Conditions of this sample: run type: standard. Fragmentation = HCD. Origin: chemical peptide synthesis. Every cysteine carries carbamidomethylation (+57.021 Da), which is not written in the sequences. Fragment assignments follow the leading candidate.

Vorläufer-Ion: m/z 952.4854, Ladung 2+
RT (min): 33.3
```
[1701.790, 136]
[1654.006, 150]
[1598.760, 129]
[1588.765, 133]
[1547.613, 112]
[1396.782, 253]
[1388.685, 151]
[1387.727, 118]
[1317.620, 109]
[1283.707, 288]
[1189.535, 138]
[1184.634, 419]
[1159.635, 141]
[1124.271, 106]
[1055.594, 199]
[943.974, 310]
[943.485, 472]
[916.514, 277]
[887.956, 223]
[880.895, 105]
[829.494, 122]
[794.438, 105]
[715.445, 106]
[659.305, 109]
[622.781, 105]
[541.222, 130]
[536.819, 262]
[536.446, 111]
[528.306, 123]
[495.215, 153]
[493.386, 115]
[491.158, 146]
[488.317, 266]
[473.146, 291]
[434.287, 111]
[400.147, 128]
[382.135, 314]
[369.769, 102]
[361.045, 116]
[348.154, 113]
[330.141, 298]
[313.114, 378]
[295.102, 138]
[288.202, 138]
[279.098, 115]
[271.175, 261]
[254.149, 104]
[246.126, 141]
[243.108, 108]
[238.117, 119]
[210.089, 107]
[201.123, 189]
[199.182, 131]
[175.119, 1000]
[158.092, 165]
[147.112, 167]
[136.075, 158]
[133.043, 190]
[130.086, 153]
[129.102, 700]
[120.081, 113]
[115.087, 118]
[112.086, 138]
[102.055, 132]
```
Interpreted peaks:
- y1, 175.119
- y2, 288.202
- y4, 488.317
- y6, 715.445
- y7, 829.494
- y8, 916.514
- y9²⁺, 536.819
- y15²⁺, 887.956
- b4, 491.158
- b10, 1189.535
- b11²⁺, 659.305
- y1-NH3, 158.092
- y2-NH3, 271.175
- y9-NH3, 1055.594
- y9-NH3²⁺, 528.306
- y10-NH3, 1184.634
- y11-NH3, 1283.707
- y12-NH3, 1396.782
- b3-H2O, 313.114
- b4-H2O, 473.146
- b14-H2O, 1598.760
- a1, 102.055
- parent-H2O²⁺, 943.485
- parent-NH3²⁺, 943.974
- int SL, 201.123
- int NQ, 243.108
- int SNQ, 330.141
- R-NH3 immonium, 112.086
- C(cam) immonium, 133.043
Top candidate: ESNCLVERSNQVSLLR
Confidence in the match: 0.99
Modified residues: only the fixed ones | Formula: C77H134N26O28S | Monoisotopic mass: 1902.9582 Da | Error: -1.0 ppm | Intensity explained: 58% | Bonds covered: 10 of 15 | Neutral mass: 1902.956 Da